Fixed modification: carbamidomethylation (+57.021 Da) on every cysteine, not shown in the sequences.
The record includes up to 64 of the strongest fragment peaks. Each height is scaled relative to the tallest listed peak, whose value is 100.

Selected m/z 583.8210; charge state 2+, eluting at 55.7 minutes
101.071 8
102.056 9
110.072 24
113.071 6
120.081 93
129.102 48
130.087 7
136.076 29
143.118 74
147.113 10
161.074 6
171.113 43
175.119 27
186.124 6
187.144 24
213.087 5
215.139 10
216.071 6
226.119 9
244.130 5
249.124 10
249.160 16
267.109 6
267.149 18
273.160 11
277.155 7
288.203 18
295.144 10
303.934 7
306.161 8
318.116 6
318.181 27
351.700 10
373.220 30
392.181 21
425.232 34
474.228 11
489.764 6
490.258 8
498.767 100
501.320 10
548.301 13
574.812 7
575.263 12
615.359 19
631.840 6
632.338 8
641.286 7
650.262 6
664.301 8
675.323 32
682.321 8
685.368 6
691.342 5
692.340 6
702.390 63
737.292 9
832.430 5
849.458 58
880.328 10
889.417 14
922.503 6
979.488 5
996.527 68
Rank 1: AVFFSNKPTR (confidence 99%)
PTMs: none | Chemical formula: C54H83N15O14 | Theoretical neutral mass: 1165.6244 Da | Neutral mass: 1165.627 Da | Stretches of unproven order: N6-K7, P8-T9
Ions assigned: F immonium (120.081) | a2 (143.118) | b2 (171.113) | y1 (175.119) | int(FF-CO) (267.149) | int(FF) (295.144) | b3 (318.181) | y6 2+ (351.700) | y3 (373.220) | y7 2+ (425.232) | y8-H2O 2+ (489.764) | y8-NH3 2+ (490.258) | y8 2+ (498.767) | y9 2+ (548.301) | precursor-H2O 2+ (574.812) | y5 (615.359) | y6-NH3 (685.368) | y6 (702.390) | y7-NH3 (832.430) | y7 (849.458) | y8 (996.527)

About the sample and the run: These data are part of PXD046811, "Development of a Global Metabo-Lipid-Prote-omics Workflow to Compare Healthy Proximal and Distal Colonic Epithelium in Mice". organism=Mus musculus. Experimental condition: genotype: wild type; health: healthy. Digested with trypsin. Mass spectrometer: Q Exactive HF-X. Fragmentation method: HCD.